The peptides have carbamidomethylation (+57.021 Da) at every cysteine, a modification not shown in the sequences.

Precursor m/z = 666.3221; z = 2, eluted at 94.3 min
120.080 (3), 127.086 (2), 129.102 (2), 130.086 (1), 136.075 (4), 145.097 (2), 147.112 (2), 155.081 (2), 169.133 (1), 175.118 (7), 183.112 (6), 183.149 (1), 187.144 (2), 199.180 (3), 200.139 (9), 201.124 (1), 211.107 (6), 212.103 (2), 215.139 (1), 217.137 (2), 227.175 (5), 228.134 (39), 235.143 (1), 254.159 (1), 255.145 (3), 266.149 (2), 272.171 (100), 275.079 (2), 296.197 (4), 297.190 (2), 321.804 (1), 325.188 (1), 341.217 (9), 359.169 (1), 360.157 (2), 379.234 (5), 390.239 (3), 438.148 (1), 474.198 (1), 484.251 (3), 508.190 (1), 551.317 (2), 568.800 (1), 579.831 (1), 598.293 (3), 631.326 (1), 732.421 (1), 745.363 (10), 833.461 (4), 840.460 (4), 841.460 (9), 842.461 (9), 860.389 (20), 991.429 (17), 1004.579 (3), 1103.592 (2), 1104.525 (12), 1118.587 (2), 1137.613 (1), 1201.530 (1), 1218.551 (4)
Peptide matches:
1. INLMDFNPDPR | 99%
Modifications: none
Explained intensity: 68%
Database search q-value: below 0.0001
From protein: Sodium/iodide cotransporter (SLC5A5, Q92911)
Position in protein: 229-239
Order not shown by the fragments: P8-D9
Explained peaks: y1 = 175.118 | y2 = 272.171 | y4 = 484.251 | y5 = 598.293 | y6 = 745.363 | y7 = 860.389 | y8 = 991.429 | y10 = 1218.551 | b2 = 228.134 | b3 = 341.217 | y2-H2O = 254.159 | y2-NH3 = 255.145 | y10-NH3 = 1201.530 | b2-NH3 = 211.107 | a2 = 200.139 | NP internal = 212.103 | FNP internal = 359.169 | LMD internal = 360.157 | NLMD internal = 474.198 | immonium F = 120.080

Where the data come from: The sample comes from Homo sapiens. Recorded for this sample: material: retinal pigment epithelium, organelle-enriched fraction; clinical group: no AMD (Minnesota Grading System stage 1). Digest: trypsin. Tandem mass spectra were obtained on Orbitrap Fusion Lumos.